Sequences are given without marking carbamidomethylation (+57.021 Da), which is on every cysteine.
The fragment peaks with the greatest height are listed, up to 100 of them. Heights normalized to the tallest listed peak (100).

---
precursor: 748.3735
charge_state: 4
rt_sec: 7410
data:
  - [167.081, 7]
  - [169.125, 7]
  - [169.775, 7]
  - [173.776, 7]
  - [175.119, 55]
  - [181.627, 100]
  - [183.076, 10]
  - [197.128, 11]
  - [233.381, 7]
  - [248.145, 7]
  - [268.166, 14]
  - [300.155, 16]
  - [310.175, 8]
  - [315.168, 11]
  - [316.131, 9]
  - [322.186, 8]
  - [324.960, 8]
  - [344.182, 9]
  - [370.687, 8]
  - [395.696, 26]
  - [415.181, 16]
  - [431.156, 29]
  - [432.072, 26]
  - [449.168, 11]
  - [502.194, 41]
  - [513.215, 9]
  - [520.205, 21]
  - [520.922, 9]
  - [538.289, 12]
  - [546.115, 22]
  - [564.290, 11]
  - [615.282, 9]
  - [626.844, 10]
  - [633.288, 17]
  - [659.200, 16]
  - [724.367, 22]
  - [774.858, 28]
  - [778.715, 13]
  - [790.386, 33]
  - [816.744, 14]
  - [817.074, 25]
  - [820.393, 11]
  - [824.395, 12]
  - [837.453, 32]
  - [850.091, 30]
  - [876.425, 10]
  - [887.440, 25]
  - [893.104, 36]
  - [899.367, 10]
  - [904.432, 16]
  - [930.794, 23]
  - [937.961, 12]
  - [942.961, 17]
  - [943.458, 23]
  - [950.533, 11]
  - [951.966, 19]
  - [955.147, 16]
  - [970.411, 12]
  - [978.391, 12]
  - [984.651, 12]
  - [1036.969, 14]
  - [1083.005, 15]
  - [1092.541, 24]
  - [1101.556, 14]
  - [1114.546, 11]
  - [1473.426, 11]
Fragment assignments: y1+ +R (175.12) | y2+ +F (322.19) | y4+ +NQ (564.29) | y6+ +PE (790.39) | y6++ (395.70) | y7+ +N (904.43) | y13++ (774.86) | y14++ +V (824.40) | y16++ +NL (937.96) | b2-H2O+ (183.08)
Potential peptides: {"EAIETIVAAMSNLVPPVELANPENQFR with a calcium ion in place of two protons (+37.947 Da) (unlocalised)": "low, 40%"}

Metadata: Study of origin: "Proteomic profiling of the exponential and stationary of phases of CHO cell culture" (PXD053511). The sample under study is from Cricetulus griseus. Recorded for this sample: strain: CHO-K1GS (non-antibody producing); material: cell pellet; medium: CD FortiCHO with 4 mM L-glutamine; treatment: cycloheximide before harvest; dose: 100 µg/ml for 5 min; time: 96 h (exponential phase). Protease: trypsin. MS/MS on Orbitrap Eclipse, fragmentation by HCD.